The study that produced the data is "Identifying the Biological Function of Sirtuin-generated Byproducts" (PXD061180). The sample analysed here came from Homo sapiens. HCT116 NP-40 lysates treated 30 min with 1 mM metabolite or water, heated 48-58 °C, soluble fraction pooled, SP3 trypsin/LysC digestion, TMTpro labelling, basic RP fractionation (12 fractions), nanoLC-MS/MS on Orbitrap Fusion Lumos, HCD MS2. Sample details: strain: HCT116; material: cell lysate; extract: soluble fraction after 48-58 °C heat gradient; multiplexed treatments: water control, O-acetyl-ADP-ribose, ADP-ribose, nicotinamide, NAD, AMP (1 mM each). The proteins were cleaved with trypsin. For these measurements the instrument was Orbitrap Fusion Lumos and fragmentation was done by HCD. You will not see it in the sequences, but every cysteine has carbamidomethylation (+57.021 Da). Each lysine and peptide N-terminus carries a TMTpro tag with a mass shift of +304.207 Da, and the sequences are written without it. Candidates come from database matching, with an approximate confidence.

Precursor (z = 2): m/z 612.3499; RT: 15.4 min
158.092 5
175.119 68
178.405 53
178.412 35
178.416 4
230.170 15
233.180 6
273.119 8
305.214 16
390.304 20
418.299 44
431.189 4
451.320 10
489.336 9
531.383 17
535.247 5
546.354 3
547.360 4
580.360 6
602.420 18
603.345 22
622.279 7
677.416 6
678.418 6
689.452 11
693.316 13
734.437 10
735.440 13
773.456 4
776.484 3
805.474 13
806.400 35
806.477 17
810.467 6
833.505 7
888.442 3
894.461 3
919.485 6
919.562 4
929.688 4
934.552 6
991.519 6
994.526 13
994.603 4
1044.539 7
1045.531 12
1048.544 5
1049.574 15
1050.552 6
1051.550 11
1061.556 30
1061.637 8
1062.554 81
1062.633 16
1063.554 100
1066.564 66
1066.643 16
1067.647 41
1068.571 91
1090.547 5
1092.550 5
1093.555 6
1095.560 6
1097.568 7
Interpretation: ILASSGTDR - 0.99
PTMs: only the fixed ones
Intensity explained: 29%
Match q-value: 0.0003
Specificity: one end was not made by the enzyme
Matched peaks: 175.119 is y1 | 418.299 is b1 | 806.400 is y8 | 603.345 is parent-H2O²⁺ | 390.304 is a1 | 602.420 is b3 | 531.383 is b2 | 305.214 is cleaved tag | 1049.574 is b8 | 693.316 is y7 | 689.452 is b4 | 273.119 is y2-NH3 | 622.279 is y6 | 833.505 is b6 | 934.552 is b7 | 158.092 is y1-NH3 | 535.247 is y5 | 431.189 is y4-NH3 | 776.484 is b5